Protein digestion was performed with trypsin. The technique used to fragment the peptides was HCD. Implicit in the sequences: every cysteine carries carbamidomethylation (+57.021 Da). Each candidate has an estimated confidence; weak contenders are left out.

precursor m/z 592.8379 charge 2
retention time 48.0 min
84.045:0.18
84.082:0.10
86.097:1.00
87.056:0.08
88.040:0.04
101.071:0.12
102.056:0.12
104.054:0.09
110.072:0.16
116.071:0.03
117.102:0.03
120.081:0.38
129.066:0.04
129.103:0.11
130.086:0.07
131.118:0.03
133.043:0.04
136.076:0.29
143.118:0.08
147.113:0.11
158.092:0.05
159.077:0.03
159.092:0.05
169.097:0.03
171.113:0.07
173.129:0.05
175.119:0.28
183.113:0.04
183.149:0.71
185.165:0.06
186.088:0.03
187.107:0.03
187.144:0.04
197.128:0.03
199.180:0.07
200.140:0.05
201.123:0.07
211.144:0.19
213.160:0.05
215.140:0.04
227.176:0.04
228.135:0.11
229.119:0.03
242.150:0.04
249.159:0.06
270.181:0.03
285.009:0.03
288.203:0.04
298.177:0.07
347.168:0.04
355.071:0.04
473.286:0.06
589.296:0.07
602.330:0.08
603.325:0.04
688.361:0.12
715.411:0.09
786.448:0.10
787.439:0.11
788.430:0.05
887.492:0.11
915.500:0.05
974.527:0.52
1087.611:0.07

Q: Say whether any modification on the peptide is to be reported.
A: No, none to report.

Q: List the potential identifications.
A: PISTAIENALR [fairly confident, 90%]; alternatively GLVQVVIEGDR [doubtful, 5%]
The fragments do not clearly separate these candidates.

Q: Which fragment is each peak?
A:
ion	m/z
immonium E-H2O	84.045
immonium L/I	86.097
immonium N	87.056
immonium E	102.056
y1-NH3	158.092
internal IS-CO	173.129
y1	175.119
internal IS-H2O	183.113
a2	183.149
internal NA	186.088
internal IS	201.123
b2	211.144
a3	270.181
y2	288.203
b3	298.177
y4	473.286
y5	602.330
y6	715.411
y7	786.448
y8	887.492
y9	974.527
y10	1087.611